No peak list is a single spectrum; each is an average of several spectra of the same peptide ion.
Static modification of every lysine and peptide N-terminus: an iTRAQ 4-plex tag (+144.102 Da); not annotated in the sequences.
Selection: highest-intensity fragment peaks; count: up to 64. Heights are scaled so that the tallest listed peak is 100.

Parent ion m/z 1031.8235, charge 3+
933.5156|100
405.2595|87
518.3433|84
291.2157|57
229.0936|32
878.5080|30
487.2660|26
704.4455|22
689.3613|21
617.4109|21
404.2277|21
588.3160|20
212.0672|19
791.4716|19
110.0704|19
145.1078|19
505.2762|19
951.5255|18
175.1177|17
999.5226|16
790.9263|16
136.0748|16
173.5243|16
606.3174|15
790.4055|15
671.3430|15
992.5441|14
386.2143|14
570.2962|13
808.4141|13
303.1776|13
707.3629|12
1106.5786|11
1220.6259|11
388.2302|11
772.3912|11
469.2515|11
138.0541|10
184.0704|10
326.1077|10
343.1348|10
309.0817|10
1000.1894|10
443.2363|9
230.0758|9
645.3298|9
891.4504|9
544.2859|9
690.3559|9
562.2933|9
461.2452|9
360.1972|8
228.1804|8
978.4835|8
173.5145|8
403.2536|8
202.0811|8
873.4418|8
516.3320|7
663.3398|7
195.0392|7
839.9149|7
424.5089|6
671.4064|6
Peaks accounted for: 291.2157 [y1], 405.2595 [y2], 518.3433 [y3], 617.4109 [y4], 704.4455 [y5], 791.4716 [y6], 878.5080 [y7], 992.5441 [y8], 1106.5786 [y9], 1220.6259 [y10], 303.1776 [b2], 404.2277 [b3], 505.2762 [b4], 606.3174 [b5], 707.3629 [b6], 808.4141 [b7], 388.2302 [y2-NH3], 386.2143 [b3-H2O], 487.2660 [b4-H2O], 588.3160 [b5-H2O], 689.3613 [b6-H2O], 790.4055 [b7-H2O], 891.4504 [b8-H2O], 978.4835 [b9-H2O], 184.0704 [int SN-H2O], 202.0811 [int SN], 229.0936 [int NN], 343.1348 [int NNN], 136.0748 [Y immonium], 145.1078 [intact tag], 690.3559 [b6-H2O 13C]
Top hit: GTTTTTTTSGSNNNNNYNNNSSSVLNK, probability 99%
PTMs: only the fixed ones | Calculated monoisotopic mass: 3092.4486 Da | Explained intensity: 60%

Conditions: The sample analysed here came from Plasmodium falciparum. Which fragmentation method? HCD.